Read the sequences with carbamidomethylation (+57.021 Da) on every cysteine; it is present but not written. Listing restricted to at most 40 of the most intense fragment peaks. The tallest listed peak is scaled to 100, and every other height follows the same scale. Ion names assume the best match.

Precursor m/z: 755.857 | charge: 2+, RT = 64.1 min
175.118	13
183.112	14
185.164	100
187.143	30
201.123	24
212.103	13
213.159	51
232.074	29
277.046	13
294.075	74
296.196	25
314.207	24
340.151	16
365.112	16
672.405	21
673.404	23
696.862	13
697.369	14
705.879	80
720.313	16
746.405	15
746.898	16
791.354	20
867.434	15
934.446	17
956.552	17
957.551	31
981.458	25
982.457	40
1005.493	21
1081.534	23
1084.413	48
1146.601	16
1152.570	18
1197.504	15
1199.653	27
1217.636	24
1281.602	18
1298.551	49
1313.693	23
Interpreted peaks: y2 +CD 294.075 | y3 +A 365.112 | y9 1084.413 | y10 +I 1197.504 | y11 +T 1298.551 | b2 +LV 213.159 | b3 +T 314.207 | b10 1146.601 | b11 +A 1217.636 | b3-H2O 296.196 | a2 185.164 | int(VT-H2O) 183.112 | int(VT) 201.123 | int(AC) 232.074
Match: LVTISKDPYEACD, highly likely, 85%
Modifications: only the fixed ones
Theoretical neutral mass: 1509.7021 Da
Share of listed intensity explained: 47%
Neutral mass: 1509.699 Da
Termini: one end was not made by the enzyme

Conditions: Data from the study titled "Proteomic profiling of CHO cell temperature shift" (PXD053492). The sample was taken from Cricetulus griseus. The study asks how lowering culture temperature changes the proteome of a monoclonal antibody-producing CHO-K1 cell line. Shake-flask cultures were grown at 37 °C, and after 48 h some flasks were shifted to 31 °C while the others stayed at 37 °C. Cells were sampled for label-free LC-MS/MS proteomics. Conditions of this sample: strain: CHO-K1 (monoclonal antibody producing); material: cells; medium: SFM-II; treatment: 37 °C (no shift). Proteolysis was carried out with trypsin. MS instrument: Orbitrap Eclipse | fragmentation: HCD.